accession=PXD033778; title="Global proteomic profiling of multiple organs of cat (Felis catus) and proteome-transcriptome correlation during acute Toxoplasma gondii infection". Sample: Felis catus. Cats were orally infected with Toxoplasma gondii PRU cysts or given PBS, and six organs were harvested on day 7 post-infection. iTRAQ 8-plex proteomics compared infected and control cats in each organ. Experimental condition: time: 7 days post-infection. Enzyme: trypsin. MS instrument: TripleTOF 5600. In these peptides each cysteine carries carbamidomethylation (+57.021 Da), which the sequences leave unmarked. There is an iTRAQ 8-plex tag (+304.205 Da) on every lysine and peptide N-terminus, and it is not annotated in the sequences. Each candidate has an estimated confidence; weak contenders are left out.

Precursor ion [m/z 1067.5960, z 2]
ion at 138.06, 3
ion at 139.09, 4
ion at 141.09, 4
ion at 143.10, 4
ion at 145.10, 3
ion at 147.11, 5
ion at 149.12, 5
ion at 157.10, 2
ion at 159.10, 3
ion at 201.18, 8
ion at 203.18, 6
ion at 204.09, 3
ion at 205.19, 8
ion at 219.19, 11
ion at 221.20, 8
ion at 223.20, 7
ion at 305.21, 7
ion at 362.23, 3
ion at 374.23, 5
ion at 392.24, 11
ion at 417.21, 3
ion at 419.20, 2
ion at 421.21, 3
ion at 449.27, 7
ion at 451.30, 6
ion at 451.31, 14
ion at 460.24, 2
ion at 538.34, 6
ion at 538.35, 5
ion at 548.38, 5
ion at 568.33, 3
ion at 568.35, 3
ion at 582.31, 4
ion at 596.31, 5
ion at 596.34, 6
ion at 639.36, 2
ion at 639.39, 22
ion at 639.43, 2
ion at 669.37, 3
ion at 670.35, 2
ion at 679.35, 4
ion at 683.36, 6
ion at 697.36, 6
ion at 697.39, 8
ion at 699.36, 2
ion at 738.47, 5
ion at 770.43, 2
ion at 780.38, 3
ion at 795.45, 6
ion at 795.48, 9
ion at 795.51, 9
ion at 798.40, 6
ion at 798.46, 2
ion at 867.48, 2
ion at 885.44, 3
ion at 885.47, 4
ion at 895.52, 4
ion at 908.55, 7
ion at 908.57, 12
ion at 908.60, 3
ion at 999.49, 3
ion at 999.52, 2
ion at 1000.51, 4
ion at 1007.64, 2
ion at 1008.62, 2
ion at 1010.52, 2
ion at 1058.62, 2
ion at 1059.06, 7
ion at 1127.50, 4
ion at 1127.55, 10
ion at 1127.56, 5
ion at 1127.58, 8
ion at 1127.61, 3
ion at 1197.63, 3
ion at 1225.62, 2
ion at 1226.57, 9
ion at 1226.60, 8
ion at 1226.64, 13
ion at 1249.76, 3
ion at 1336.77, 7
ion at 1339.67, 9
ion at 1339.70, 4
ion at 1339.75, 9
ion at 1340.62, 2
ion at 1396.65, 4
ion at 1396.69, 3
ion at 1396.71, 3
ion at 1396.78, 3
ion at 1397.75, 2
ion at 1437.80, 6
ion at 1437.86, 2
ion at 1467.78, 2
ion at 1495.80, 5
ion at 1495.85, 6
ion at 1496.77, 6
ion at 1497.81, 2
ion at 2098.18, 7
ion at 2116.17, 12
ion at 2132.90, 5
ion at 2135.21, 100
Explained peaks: 451.31 (y1+) | 538.35 (y2+) | 639.39 (y3+) | 738.47 (y4+) | 795.48 (y5+) | 908.57 (y6+) | 1007.64 (y7+) | 568.35 (y8++) | 1249.76 (y9+) | 1336.77 (y10+) | 1437.80 (y11+) | 392.24 (b1+) | 449.27 (b2+) | 596.34 (b3+) | 697.39 (b4+) | 885.47 (b6+) | 999.52 (b7+) | 1127.56 (b8+) | 1226.64 (b9+) | 1339.70 (b10+) | 1396.71 (b11+) | 1495.80 (b12+) | 305.21 (whole tag)
Top hit: SGFTTSNQVLGVTSK
Certainty: firm
Modified residues: only the fixed ones
Share of listed intensity explained: 27%
Backbone bonds with an ion: 14 of 14
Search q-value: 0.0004
Source protein: Microsomal triglyceride transfer protein large subunit (MTTP, A0ABI7ZNJ9)
Measured neutral mass: 2133.177 Da
Stretches of unproven order: none